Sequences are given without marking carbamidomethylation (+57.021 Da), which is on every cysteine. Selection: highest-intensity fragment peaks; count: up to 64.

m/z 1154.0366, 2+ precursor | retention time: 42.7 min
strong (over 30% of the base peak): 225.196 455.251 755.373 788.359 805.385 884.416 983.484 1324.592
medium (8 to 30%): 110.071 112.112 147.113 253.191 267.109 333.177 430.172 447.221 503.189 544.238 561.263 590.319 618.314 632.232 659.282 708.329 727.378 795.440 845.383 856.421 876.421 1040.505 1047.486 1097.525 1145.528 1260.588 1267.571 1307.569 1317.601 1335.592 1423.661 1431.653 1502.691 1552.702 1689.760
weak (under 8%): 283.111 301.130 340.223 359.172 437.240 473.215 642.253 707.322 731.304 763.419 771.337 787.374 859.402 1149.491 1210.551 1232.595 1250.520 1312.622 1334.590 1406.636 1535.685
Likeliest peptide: [+26.0157]-LISDYHEVGGYGNAPFNNGEK
Confidence in the match: 90%
Alternatives: nothing close
Modifications: an acetaldehyde adduct on the N-terminus; Theoretical neutral mass: 2306.0604 Da; Matched intensity: 92%; Bond coverage: 18 of 20; Species: Prevotella intermedia; Observed mass: 2306.059 Da
Ions assigned: Imm-H (110.071), a1 (112.112), y1 (147.113), a2 (225.196), b2 (253.191), int(HE) (267.109), int(YH) (301.130), y3 (333.177), b3 (340.223), int(PFN) (359.172), int(YHE) (430.172), b4-H2O (437.240), y4 (447.221), b4 (455.251), int(PFNN) (473.215), int(SDYH) (503.189), y5-NH3 (544.238), y5 (561.263), a5 (590.319), b5 (618.314), int(PFNNGE) (659.282), b13-H2O++ (707.322), y6 (708.329), a6 (727.378), b6 (755.373), y7-H2O (787.374), y7-NH3 (788.359), y7 (805.385), y16++ (845.383), a7 (856.421), y8-NH3 (859.402), y8 (876.421), b7 (884.416), b8 (983.484), b9 (1040.505), y10 (1047.486), b10 (1097.525), p-NH3++ (1145.528), y11 (1210.551), a11 (1232.595), b11 (1260.588), y12 (1267.571), y13-NH3 (1307.569), b12 (1317.601), y13 (1324.592), y14-NH3 (1406.636), y14 (1423.661), b13 (1431.653), b14 (1502.691), y15-NH3 (1535.685), y15 (1552.702), y16 (1689.760)

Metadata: Sample species: Prevotella intermedia ATCC 25611 = DSM 20706. Sample details: strain: ATCC 25611. The peptides result from digestion with trypsin. Acquired on Orbitrap Fusion Lumos.